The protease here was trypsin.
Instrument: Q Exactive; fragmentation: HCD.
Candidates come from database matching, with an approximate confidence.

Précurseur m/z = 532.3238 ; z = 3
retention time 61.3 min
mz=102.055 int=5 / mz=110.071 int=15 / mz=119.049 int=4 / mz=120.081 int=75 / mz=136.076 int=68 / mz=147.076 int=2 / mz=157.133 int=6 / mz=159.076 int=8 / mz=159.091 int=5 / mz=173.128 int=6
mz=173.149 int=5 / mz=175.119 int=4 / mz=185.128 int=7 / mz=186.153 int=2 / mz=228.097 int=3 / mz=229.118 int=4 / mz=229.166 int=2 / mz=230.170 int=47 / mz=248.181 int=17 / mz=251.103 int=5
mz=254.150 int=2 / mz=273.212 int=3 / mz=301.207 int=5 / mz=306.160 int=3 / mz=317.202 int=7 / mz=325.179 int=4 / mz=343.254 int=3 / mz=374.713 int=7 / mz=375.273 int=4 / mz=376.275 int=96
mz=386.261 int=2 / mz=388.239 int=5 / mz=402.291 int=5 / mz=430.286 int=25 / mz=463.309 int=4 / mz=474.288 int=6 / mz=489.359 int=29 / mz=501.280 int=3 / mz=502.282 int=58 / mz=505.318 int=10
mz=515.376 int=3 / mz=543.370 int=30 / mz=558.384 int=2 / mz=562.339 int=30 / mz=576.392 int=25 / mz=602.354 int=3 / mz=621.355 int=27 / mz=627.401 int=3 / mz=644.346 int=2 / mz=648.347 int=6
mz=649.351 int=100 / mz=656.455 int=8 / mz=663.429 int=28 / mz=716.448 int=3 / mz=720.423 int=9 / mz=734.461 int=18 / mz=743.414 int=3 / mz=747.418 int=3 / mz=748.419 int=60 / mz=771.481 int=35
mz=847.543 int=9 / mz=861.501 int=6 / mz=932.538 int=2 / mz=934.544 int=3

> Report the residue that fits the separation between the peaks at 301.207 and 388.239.
Subtraction gives 87.032, which matches the residue mass of serine (S) (87.032).

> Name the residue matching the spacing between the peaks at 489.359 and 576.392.
The observed gap, 87.033, agrees with the residue mass of serine (S), 87.032.

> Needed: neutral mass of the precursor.
From (m/z − 1.00728) × 3 we get 1593.950 Da.

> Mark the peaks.
376.275 y1 +K[TMT6plex], 489.359 y2 +I, 576.392 y3 +S, 663.429 y4 +S, 734.461 y5 +A, 847.543 y6 +L, 301.207 b1 +[TMT6plex]-A, 388.239 b2 +S, 502.282 b3 +N, 649.351 b4 +F, 748.419 b5 +V, 861.501 b6 +L, 932.538 b7 +A, 558.384 y3-H2O, 716.448 y5-H2O, 273.212 a1, 474.288 a3, 621.355 a4, 720.423 a5, 157.133 int(LA-CO), 159.076 int(AS), 185.128 int(LA), 120.081 imm(F), 230.170 tag ion

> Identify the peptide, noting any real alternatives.
[TMT6plex]-ASNFVLASSIK[TMT6plex] (confidence 0.99)

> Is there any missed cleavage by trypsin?
The peptide contains none.